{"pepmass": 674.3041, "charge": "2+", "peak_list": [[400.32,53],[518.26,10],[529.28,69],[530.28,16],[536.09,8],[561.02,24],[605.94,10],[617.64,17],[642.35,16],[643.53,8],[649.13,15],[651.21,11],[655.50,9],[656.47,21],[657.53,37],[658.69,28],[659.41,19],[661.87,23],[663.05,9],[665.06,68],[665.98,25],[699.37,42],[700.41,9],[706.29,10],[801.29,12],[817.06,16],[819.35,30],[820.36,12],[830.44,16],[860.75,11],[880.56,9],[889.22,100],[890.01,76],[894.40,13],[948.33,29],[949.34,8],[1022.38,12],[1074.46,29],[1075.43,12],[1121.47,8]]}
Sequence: IC[+57.0215]DEMGIEPQR
Reliability: 0.99
Competing matches: none
Molecular formula: C54H90N16O20S2
Calculated mass: 1346.5959 Da
Error: -1.6 ppm
Bonds covered: 6 of 10
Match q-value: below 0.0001
Residues whose order the peaks leave open: I1-C2, D3-E4, P9-R11
Peak identities: 529.28: y4; 665.06: p-18^2; 400.32: y3; 699.37: y6; 819.35: b7; 1074.46: y9; 948.33: b8; 830.44: y7; 642.35: y5; 530.28: y4+i; 649.13: b5; 1075.43: y9+i; 801.29: b7-18; 820.36: b7+i; 518.26: b4; 706.29: b6; 700.41: y6+i; 949.34: b8+i; 643.53: y5+i

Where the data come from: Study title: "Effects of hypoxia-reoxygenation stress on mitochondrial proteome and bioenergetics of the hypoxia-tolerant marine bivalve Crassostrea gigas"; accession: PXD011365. The sample was sourced from Magallana gigas. The peptides result from digestion with trypsin. Low-resolution MS/MS; allow 0.5 m/z on fragment masses.